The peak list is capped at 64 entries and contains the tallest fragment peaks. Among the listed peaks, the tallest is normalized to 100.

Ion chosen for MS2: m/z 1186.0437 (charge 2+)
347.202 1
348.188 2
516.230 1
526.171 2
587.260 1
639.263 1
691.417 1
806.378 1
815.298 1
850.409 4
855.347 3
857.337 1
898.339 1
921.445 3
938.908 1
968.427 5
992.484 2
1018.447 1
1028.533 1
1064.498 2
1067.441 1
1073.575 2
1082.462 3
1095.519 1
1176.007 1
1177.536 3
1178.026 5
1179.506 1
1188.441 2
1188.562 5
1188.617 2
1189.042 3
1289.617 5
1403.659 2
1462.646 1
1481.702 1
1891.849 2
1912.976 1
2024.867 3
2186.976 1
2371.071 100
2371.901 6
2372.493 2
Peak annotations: 347.20 -> y3, 348.19 -> b3, 639.26 -> b5, 850.41 -> y7, 855.35 -> b7, 921.45 -> y8, 968.43 -> b8, 992.48 -> y9, 1082.46 -> b9, 1177.54 -> parent-NH3²⁺, 1179.51 -> b10, 1289.62 -> y12, 1403.66 -> y13, 2024.87 -> b18, 2186.98 -> y19, 2371.07 -> parent
Shortlist:
1. ALYMC(cam)TDINPEAAAC(cam)TLETAR [99%]
Formula: C98H159N27O35S3
Intensity explained: 73%
Bond coverage: 11 of 20
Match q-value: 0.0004

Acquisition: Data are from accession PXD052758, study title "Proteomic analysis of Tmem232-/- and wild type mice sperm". Taxon: Mus musculus. The sample: material: sperm from caudal epididymis; time: 8 weeks old; multiplexed genotypes: Tmem232 knockout and wild type. The peptides come from proteins digested with trypsin. Data were collected on timsTOF Pro. Peaks come from MaxQuant's processed lists, in which most multiply charged fragments are given as 1+.